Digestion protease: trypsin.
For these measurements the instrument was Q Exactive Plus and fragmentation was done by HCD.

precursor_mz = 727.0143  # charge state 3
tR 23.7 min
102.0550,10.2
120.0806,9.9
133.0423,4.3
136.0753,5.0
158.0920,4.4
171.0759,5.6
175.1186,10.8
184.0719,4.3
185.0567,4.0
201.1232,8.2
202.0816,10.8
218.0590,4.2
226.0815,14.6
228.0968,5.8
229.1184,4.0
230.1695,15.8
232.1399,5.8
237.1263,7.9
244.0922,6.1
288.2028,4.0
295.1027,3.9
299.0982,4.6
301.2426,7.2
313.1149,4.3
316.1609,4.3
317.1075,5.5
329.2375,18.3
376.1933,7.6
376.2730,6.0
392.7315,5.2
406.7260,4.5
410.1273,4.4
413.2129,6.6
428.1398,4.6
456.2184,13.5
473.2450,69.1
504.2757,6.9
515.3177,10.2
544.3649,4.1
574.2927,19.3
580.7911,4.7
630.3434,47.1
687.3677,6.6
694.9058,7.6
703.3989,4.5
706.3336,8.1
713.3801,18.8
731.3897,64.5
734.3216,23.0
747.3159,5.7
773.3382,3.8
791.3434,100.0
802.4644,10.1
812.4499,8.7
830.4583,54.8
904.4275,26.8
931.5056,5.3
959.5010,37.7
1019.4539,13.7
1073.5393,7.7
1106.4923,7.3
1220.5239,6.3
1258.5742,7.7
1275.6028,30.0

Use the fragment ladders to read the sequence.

The precursor sits at m/z 727.0143 with charge 3+, so the neutral mass is 2178.021 Da.

We read the y series from the C-terminus, starting from water plus a proton (19.018):
y1 175.1186: +156.1008 = R
y2 232.1399: +57.0213 = G
y4 376.1933: +144.0534 = a gap consistent with G + S
y5 473.2450: +97.0517 = P
y6 574.2927: +101.0477 = T
y7 734.3216: +160.0289 = C(+57.02)
y8 791.3434: +57.0218 = G
y9 904.4275: +113.0841 = L/I
y10 1019.4539: +115.0264 = D
y11 1106.4923: +87.0384 = S
y12 1220.5239: +114.0316 = N
MH+ exceeds the last y ion by 958.50, corresponding to a stretch of undetermined residues

Start at 1.007 (a proton) and follow the b series from the N-terminus:
b1 329.2375: +328.2302 = V with the terminal +229.16
b2 515.3177: +186.0802 = W
b3 630.3434: +115.0257 = D
b4 731.3897: +101.0463 = T
b5 830.4583: +99.0686 = V
b6 959.5010: +129.0427 = E
b7 1073.5393: +114.0383 = N
b9 1275.6028: +202.0635 = a gap consistent with A + M, or D + S

Reading, N- to C-terminus: (+229.16)-VWDTVENSDLGC(+57.02)TP<gap 144.0534>GR (unresolved stretches are given as masses). I and L are not distinguished.

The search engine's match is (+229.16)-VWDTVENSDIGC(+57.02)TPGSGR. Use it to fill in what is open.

- GS: calculated 144.053, observed 144.0534
Calculated mass 2178.021 Da; observed 2178.021 Da.

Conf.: confident
Ion assignments: E immonium at 102.0550, C(cam) immonium at 133.0423, y1-NH3+ at 158.0920, y1+ at 175.1186, internal-NS-H2O at 184.0719, internal-TV at 201.1232, internal-NS at 202.0816, internal-GC(+57.02) at 218.0590, internal-EN-H2O at 226.0815, internal-VE at 229.1184, whole tag at 230.1695, y2+ at 232.1399, y5++ at 237.1263, internal-EN at 244.0922, internal-NSD-H2O at 299.0982, a1+ at 301.2426, internal-NSD at 317.1075, b1+ at 329.2375, y4+ at 376.1933, y5-NH3+ at 456.2184, y5+ at 473.2450, b2+ at 515.3177, y6+ at 574.2927, b3+ at 630.3434, a4+ at 703.3989, b4-H2O+ at 713.3801, b4+ at 731.3897, y7+ at 734.3216, y8-H2O+ at 773.3382, y8+ at 791.3434, a5+ at 802.4644, b5-H2O+ at 812.4499, b5+ at 830.4583, y9+ at 904.4275, a6+ at 931.5056, b6+ at 959.5010, y10+ at 1019.4539, b7+ at 1073.5393, y11+ at 1106.4923, y12+ at 1220.5239, b9-NH3+ at 1258.5742, b9+ at 1275.6028